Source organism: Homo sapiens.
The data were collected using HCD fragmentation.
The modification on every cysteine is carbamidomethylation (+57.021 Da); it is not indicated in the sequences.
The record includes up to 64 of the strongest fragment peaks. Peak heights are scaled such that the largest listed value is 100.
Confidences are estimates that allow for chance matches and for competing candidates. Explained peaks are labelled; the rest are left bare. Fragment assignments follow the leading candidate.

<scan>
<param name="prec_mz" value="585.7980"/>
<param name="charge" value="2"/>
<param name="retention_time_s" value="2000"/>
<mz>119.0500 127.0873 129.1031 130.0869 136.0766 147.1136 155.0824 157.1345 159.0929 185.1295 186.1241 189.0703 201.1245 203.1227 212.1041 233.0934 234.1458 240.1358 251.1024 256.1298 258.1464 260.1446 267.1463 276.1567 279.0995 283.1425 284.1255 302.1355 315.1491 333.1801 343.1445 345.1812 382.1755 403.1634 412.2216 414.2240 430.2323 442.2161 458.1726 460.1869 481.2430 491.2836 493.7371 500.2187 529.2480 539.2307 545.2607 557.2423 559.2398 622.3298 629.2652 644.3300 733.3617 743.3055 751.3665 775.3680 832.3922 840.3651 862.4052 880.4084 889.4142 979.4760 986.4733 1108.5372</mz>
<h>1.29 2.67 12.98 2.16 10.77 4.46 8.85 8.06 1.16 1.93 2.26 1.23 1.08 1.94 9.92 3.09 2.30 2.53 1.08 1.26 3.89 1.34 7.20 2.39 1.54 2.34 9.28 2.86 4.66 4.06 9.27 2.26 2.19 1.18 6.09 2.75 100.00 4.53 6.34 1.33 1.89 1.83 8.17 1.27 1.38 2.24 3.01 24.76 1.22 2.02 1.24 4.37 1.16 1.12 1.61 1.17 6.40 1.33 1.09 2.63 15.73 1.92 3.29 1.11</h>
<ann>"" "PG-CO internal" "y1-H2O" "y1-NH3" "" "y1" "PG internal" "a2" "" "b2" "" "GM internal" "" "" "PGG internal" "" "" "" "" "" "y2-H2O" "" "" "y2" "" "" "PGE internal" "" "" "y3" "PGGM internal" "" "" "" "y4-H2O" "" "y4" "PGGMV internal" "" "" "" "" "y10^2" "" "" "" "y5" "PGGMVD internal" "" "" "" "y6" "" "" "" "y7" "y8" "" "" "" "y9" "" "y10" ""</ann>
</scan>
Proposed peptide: AIPGGMVDPGEK
Confidence: 99%
Mods: none | Elemental formula: C50H83N13O17S | Calculated mass: 1169.5751 Da | Explained intensity: 74% | Source protein: ADP-ribose pyrophosphatase, mitochondrial (NUDT9, Q9BW91) | Location: 211-222 | Organism: Homo sapiens | Precursor neutral mass: 1169.581 Da